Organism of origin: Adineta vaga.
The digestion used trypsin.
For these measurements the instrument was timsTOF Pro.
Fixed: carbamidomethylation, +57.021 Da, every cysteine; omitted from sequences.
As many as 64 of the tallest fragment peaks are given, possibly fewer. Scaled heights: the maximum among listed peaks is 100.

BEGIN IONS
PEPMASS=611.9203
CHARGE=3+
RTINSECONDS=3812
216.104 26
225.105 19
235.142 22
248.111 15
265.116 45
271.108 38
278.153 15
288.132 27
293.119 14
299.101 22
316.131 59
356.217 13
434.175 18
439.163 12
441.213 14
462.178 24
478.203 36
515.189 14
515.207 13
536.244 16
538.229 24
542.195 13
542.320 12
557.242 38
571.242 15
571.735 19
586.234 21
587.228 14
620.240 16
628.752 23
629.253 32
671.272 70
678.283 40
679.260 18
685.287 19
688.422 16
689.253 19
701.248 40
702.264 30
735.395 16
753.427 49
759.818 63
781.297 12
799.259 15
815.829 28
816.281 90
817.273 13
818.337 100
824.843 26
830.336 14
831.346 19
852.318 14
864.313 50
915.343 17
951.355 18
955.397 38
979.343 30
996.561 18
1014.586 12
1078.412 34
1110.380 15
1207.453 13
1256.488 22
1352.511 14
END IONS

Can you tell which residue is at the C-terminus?
K (lysine).

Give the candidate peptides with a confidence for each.
WEYVDGEHFDDYMK (prob. 0.99)

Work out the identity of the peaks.
278.153 y2, 288.132 a2, 316.131 b2, 441.213 y3, 478.203 y7²⁺, 515.189 HFDD internal, 538.229 y4-H2O, 571.242 y9²⁺, 620.240 y10-NH3²⁺, 628.752 y10²⁺, 629.253 y10²⁺ isotope, 671.272 y5, 678.283 y11²⁺, 759.818 y12²⁺, 815.829 y13-NH3²⁺, 818.337 y6, 955.397 y7, 1256.488 y10

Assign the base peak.
m/z 818.337 is y6: the last 6 residues (FDDYMK), charge 1+.

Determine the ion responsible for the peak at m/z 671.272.
The peak at m/z 671.272 comes from y5, that is, the last 5 residues (DDYMK), charge 1+.

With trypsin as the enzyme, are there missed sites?
Zero missed sites.